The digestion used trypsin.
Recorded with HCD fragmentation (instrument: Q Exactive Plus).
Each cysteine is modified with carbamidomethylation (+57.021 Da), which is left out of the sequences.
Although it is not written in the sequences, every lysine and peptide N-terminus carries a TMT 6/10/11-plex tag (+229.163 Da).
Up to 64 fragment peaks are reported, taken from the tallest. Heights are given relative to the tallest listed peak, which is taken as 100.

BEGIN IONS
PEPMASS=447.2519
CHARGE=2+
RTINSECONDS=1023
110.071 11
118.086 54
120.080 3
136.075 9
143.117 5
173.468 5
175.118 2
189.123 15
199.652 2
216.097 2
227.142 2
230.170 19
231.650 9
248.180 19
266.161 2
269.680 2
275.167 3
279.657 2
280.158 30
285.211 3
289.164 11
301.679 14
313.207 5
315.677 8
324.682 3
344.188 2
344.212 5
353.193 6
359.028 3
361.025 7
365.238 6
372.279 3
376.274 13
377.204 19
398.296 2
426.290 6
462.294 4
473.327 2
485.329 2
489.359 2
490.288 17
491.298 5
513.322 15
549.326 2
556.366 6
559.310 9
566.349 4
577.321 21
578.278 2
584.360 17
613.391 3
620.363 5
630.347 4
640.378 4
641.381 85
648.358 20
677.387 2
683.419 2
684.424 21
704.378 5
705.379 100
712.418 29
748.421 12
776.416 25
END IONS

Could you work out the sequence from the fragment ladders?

With m/z 447.2519 and charge 2+, the precursor has a neutral mass of 892.489 Da.

b ions: N-terminus first, starting mass one proton (1.007):
b1 377.204: +376.197 = M(+15.99) with the terminal +229.16
b2 490.288: +113.084 = L/I
b3 577.321: +87.033 = S
b4 648.358: +71.037 = A
b5 705.379: +57.021 = G
b6 776.416: +71.037 = A
What is left from the last b ion to MH+ less water: 99.07 = V

M[Oxidation]ISAGAV is the matched peptide, and its calculated mass is 892.489 Da. The masses do not tell L from I, so that choice is not read from the ladders.

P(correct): 0.99
Peak assignments: 118.09 [y1] | 189.12 [y2] | 216.10 [int(SAG)] | 230.17 [tag ion] | 377.20 [b1] | 426.29 [b2-CH4SO] | 462.29 [a2] | 490.29 [b2] | 513.32 [b3-CH4SO] | 549.33 [a3] | 559.31 [b3-H2O] | 577.32 [b3] | 584.36 [b4-CH4SO] | 620.36 [a4] | 630.35 [b4-H2O] | 641.38 [b5-CH4SO] | 648.36 [b4] | 677.39 [a5] | 705.38 [b5] | 712.42 [b6-CH4SO] | 748.42 [a6] | 776.42 [b6]